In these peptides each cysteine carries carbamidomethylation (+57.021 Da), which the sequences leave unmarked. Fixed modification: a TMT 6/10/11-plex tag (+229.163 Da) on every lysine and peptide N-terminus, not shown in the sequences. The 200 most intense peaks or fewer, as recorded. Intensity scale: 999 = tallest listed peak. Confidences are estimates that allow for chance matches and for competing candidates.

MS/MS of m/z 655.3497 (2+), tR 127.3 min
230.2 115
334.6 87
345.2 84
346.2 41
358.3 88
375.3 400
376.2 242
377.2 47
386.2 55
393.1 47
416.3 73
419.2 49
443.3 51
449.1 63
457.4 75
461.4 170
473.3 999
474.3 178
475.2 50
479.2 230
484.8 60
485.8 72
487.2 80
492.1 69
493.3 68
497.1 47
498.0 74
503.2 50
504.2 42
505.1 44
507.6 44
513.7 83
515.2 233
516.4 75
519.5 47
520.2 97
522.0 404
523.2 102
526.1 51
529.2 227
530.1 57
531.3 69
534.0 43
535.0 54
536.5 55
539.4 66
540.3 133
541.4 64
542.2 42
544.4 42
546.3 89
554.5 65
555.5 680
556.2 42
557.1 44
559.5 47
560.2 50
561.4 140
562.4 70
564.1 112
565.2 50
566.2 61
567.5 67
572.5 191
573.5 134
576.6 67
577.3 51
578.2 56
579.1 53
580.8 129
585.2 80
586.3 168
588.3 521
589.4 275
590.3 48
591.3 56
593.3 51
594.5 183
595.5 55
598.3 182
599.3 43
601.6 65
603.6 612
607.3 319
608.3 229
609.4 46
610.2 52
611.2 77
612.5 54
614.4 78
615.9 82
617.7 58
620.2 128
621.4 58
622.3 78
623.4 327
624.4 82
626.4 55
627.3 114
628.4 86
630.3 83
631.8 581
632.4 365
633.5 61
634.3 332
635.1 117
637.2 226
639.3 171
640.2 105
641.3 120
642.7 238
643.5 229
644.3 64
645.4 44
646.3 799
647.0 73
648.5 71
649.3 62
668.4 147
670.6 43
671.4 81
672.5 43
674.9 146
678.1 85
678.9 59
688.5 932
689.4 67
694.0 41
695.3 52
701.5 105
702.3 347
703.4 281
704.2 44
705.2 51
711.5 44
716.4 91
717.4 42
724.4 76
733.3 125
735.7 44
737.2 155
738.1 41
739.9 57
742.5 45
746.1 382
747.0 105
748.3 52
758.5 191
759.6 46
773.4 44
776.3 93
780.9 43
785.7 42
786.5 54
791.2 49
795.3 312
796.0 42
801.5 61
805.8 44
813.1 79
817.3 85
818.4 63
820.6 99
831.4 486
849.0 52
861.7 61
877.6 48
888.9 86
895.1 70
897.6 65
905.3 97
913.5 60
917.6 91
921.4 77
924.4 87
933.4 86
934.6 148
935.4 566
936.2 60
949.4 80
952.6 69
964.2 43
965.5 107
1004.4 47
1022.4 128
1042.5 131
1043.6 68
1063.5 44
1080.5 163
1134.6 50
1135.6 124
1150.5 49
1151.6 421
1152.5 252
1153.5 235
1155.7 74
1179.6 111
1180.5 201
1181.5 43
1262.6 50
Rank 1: GVEAFSDSLR
Est. probability: 0.75
Could also be: GVEAFSDSIR, 0.25
Leucine and isoleucine cannot be told apart here.
Measured neutral mass: 1308.685 Da
Ions assigned (first sequence):
375.3  y3 +SLR
577.3  y5 +SD
724.4  y6 +F
795.3  y7 +A
924.4  y8 +E
386.2  b2 +GV
515.2  b3 +E
586.3  b4 +A
733.3  b5 +F
820.6  b6 +S
935.4  b7 +D
1022.4  b8 +S
1135.6  b9 +L
1004.4  b8-H2O
358.3  a2
646.3  prec-H2O^2
516.4  b3 iso1

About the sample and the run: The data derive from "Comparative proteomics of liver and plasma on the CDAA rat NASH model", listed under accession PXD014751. Source organism: Rattus norvegicus. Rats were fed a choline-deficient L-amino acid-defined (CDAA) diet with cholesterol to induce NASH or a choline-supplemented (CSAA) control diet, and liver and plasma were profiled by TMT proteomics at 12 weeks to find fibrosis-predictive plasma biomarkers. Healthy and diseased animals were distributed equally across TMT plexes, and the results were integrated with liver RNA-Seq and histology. Recorded for this sample: strain: Han Wistar (RjHan:WI); time: 12 weeks on diet; diet: CDAA and CSAA animals mixed in one TMT plex. Enzymatic digestion was performed using trypsin. Instrument: Orbitrap Fusion Lumos, CID. Low-resolution MS/MS; allow 0.5 m/z on fragment masses.